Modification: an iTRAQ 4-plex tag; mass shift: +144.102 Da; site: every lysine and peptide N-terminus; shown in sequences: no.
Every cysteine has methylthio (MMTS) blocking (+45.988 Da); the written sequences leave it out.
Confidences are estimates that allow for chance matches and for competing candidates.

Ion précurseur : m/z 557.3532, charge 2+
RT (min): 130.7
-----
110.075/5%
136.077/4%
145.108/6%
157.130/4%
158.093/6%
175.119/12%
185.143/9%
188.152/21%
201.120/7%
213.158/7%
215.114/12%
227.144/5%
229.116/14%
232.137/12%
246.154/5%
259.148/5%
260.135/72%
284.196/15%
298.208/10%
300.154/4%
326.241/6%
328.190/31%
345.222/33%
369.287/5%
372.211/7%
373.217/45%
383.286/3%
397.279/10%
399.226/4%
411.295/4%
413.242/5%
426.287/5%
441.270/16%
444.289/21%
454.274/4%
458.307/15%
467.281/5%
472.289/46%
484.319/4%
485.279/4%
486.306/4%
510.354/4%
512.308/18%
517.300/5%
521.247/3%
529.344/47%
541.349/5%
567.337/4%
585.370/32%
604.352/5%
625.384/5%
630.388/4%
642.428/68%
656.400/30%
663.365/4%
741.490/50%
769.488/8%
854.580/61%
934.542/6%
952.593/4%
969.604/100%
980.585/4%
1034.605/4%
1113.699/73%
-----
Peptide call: DLVLAIIGR, probability 99%
Modifications: only the fixed ones | Monoisotopic mass: 1112.7039 Da | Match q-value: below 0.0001 | Source protein: 3-isopropylmalate dehydratase large subunit (leuC, B5ENJ1) | Location: 183-191 | Order not fixed by the main ion series: none
What each peak is:
145.108	cleaved tag
158.093	y1-17
175.119	y1
213.158	int. LV
215.114	y2-17
232.137	y2
260.135	b1
284.196	int. VLA
326.241	int. LVL
328.190	y3-17
345.222	y3
373.217	b2
397.279	int. LVLA
411.295	int. LAII
444.289	a3
454.274	b3-18
458.307	y4
472.289	b3
512.308	y5-17
529.344	y5
585.370	b4
642.428	y6
656.400	b5
741.490	y7
769.488	b6
854.580	y8
1113.699	prec

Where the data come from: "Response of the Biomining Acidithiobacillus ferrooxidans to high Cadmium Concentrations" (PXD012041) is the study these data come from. Organism of origin: Acidithiobacillus ferrooxidans ATCC 53993. Sample conditions: strain: ATCC 53993; material: cells; itraq mix: control (114), adapted to 100 mM CdSO4 (115), 60 min shock in 75 mM CdSO4 (116). Digested with trypsin. Tandem mass spectra were obtained on TripleTOF 5600.